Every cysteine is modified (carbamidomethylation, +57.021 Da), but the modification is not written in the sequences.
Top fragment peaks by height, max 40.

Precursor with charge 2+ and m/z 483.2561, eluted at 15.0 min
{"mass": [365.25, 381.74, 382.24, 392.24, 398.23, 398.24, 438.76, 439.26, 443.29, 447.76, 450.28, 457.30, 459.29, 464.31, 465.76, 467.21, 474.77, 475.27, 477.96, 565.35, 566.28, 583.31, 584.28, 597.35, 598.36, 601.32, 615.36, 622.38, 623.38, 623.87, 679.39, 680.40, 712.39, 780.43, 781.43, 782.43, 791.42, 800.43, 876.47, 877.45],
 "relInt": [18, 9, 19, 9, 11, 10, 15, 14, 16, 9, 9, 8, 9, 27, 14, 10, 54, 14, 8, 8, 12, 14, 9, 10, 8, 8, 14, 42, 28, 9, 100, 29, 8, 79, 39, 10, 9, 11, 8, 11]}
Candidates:
1) ANTGGTVKAF [firm]
Modifications: none | Elemental formula: C42H68N12O14 | Calculated monoisotopic mass: 964.4978 Da | Cleavages seen: 8 of 9 | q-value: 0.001 | Protein match: Polypyrimidine tract-binding protein 2 (PTBP2, Q9UKA9) | Residues the ladder does not order: K8-A9
Peak annotations:
365.25 → y3+
464.31 → y4+
565.35 → y5+
622.38 → y6+
679.39 → y7+
780.43 → y8+
447.76 → y9++
601.32 → b7+
800.43 → b9+
876.47 → y9-H2O+
877.45 → y9-NH3+
583.31 → b7-H2O+
712.39 → b8-NH3+
680.40 → y7+ 13C
781.43 → y8+ 13C

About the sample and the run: Sample origin: Homo sapiens. The sample: material: neural retina; clinical group: healthy (no visual impairment). Digestion of the proteins employed chymotrypsin. Instrument for these spectra: timsTOF Pro 2. Fragment m/z values are accurate only to about 0.5.